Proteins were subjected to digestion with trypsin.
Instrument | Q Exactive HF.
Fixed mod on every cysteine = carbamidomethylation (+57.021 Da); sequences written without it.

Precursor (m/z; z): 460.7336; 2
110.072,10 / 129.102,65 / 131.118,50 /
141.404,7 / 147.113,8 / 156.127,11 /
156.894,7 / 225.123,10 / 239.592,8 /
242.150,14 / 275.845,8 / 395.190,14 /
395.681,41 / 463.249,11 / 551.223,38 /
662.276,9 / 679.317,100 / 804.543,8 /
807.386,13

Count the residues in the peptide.
It has 7 residues.

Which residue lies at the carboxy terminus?
Lysine (K)

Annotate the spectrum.
147.113 [y1] | 463.249 [y3] | 679.317 [y5] | 807.386 [y6] | 242.150 [b2] | 129.102 [y1-H2O] | 395.190 [y6-H2O^2] | 395.681 [y6-NH3^2] | 225.123 [b2-NH3]

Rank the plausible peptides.
LQSECRK
Conf.: 0.98